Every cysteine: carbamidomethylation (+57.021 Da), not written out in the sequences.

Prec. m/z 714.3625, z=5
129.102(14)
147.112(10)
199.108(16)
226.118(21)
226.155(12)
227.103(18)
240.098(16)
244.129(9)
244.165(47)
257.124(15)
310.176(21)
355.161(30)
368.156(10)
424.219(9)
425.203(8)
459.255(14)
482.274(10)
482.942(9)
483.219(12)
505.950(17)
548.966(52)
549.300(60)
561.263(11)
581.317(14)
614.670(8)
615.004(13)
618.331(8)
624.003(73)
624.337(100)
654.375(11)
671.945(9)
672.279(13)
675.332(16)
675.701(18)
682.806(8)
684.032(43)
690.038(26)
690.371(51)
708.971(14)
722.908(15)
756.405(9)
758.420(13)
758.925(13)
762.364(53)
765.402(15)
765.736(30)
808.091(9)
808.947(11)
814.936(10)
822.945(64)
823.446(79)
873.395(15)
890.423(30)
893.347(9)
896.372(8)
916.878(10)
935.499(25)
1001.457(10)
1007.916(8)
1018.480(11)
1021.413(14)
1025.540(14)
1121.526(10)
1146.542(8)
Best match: RAPPRPHKAPAQHAEPQPTPEQQQQSSESQPK (99%)
Modifications: none; Molecular formula: C151H239N51O50; Calculated mass: 3566.7727 Da; Precursor error: +1.0 ppm; Matched intensity: 78%; Cleavages seen: 16 of 31; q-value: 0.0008; Residues the ladder does not order: R1-Q12, P18-T19, P20-E21, S27-E28, S29-Q30
Annotated peaks: 147.112 [y1], 244.165 [y2], 459.255 [y4], 675.332 [y6], 762.364 [y7], 890.423 [y8], 1018.480 [y9], 1146.542 [y10], 654.375 [b12^2], 722.908 [b13^2], 482.274 [b13^3], 758.420 [b14^2], 505.950 [b14^3], 822.945 [b15^2], 548.966 [b15^3], 581.317 [b16^3], 935.499 [b17^2], 624.003 [b17^3], 690.038 [b19^3], 765.402 [b21^3], 808.091 [b22^3], 129.102 [y1-H2O], 226.155 [y2-H2O], 873.395 [y8-NH3], 1001.457 [y9-NH3], 1025.540 [b19-H2O^2], 199.108 [internal PT], 226.118 [internal PQ], 227.103 [internal EP], 257.124 [internal QQ], 355.161 [internal EPQ], 424.219 [internal PQPT], 425.203 [internal PTPE], 483.219 [internal PEQQ], 549.300 [b15^3 M+1], 624.337 [b17^3 M+1], 690.371 [b19^3 M+1], 758.925 [b14^2 M+1], 765.736 [b21^3 M+1], 823.446 [b15^2 M+1]

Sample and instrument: Protein digestion was performed with trypsin. Tandem mass spectra were obtained on Orbitrap Fusion.